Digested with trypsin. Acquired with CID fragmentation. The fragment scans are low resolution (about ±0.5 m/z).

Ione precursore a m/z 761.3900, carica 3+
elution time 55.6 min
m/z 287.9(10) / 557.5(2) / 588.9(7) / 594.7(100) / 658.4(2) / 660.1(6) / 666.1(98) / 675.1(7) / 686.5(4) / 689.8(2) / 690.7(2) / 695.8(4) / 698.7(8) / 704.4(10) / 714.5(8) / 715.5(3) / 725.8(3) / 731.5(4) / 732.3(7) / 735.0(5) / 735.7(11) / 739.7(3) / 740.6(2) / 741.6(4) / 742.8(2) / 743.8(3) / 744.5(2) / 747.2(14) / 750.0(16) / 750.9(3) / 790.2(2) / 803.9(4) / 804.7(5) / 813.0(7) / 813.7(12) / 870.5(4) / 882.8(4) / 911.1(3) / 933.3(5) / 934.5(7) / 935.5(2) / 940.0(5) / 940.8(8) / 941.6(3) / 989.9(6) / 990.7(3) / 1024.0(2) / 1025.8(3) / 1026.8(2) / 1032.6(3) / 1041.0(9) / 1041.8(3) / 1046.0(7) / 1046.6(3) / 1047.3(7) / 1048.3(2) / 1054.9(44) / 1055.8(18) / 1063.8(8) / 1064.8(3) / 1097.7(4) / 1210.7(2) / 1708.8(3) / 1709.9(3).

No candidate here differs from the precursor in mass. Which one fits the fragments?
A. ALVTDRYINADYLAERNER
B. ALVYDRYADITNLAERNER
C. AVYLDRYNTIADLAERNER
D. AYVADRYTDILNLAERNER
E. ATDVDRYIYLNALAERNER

E. Matches among the b and y ions: 10 for A, 8 for B, 7 for C, 11 for D and 15 for E.

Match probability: 99%
Fragment assignments: 287.9 = y4(2+), 675.1 = y11(2+), 731.5 = y12(2+), 813.0 = y13(2+), 594.7 = y14(3+), 704.4 = y17(3+), 658.4 = b6, 934.5 = b8, 1210.7 = b10, 1708.8 = b15, 1054.9 = b18(2+), 870.5 = y7-17, 666.1 = y16(3+) or y11-18(2+), 935.5 = b8+i, 1709.9 = b15+i